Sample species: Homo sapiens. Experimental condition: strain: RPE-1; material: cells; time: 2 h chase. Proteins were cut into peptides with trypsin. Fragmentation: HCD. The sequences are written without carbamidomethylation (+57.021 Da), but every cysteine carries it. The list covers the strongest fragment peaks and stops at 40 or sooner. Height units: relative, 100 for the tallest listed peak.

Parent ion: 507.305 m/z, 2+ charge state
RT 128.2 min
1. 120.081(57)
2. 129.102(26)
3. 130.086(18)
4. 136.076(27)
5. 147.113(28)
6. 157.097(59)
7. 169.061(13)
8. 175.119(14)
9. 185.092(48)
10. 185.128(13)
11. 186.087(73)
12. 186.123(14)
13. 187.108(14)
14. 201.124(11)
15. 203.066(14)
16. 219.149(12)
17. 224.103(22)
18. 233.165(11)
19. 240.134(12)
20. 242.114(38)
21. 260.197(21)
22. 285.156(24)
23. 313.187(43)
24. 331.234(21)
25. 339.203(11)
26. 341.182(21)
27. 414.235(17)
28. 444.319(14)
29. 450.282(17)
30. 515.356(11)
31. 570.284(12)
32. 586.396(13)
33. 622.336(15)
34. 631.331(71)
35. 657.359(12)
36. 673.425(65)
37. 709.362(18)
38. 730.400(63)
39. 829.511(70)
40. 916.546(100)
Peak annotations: [(147.11, "y1"), (260.20, "y2"), (331.23, "y3"), (444.32, "y4"), (515.36, "y5"), (586.40, "y6"), (673.43, "y7"), (829.51, "y9"), (916.55, "y10"), (185.09, "b2"), (242.11, "b3"), (341.18, "b4"), (570.28, "b7"), (129.10, "y1-H2O"), (130.09, "y1-NH3"), (224.10, "b3-H2O"), (157.10, "a2"), (313.19, "a4"), (185.13, "internal-AL"), (187.11, "internal-VS")]
Putative IDs: {"PSGVSAALALK": 0.99}
Molecular formula: C45H80N12O14 | Calculated monoisotopic mass: 1012.5917 Da | Matched intensity: 57% | Cleavages seen: 10 of 10 | Observed mass: 1012.595 Da | Residues whose order the peaks leave open: none